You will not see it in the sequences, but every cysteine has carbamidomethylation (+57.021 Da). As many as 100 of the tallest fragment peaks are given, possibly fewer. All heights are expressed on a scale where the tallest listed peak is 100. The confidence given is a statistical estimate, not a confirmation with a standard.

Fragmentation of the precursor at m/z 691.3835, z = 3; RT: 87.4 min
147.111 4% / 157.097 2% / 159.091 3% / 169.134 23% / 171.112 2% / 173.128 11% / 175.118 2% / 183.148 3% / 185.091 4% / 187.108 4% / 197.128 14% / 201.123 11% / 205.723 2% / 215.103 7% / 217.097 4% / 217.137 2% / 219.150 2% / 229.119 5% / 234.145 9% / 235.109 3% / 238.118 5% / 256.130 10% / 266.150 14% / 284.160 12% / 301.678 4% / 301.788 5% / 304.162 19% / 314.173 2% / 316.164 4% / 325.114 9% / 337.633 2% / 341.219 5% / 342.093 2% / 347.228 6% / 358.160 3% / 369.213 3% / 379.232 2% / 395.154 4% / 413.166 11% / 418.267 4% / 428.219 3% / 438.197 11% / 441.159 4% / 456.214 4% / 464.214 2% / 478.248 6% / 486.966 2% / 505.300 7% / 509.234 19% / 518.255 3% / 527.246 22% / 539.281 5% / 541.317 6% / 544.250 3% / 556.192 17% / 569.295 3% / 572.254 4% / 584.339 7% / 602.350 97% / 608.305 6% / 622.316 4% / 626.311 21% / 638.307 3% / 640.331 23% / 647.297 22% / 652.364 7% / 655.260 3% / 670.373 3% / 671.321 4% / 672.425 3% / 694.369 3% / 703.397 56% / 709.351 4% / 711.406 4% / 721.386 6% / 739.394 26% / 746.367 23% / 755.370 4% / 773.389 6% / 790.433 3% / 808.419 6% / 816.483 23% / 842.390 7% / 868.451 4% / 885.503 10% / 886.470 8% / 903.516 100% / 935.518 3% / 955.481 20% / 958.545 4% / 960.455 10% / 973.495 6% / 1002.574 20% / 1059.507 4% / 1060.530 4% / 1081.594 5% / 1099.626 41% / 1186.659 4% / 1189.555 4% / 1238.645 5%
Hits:
#1 LSN(-17.03)GTLAVFSPVSLTPSALSK (prob. 70%)
Neutral mass: 2071.129 Da
Peak labels: [(147.111, "y1"), (234.145, "y2"), (347.228, "y3"), (418.267, "y4"), (505.300, "y5"), (602.350, "y6"), (301.678, "y6++"), (703.397, "y7"), (816.483, "y8"), (903.516, "y9"), (1002.574, "y10"), (1099.626, "y11"), (1186.659, "y12"), (201.123, "b2"), (456.214, "b5"), (569.295, "b6"), (640.331, "b7"), (739.394, "b8"), (886.470, "b9"), (973.495, "b10"), (584.339, "y6-H2O"), (885.503, "y9-H2O"), (541.317, "y11-H2O++"), (438.197, "b5-H2O"), (622.316, "b7-H2O"), (721.386, "b8-H2O"), (868.451, "b9-H2O"), (955.481, "b10-H2O"), (1238.645, "b13-H2O"), (173.128, "a2"), (711.406, "a8"), (157.097, "internal SP-CO"), (169.134, "internal PV-CO"), (171.112, "internal AV"), (185.091, "internal SP"), (187.108, "internal VS"), (197.128, "internal PV"), (217.097, "internal FS-H2O"), (235.109, "internal FS"), (238.118, "internal PSA-H2O"), (256.130, "internal PSA"), (266.150, "internal SPV-H2O"), (284.160, "internal SPV"), (369.213, "internal PSAL")]

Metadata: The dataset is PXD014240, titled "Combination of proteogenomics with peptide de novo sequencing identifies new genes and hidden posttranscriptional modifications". The sample derives from Sordaria macrospora. Digestion enzyme: trypsin.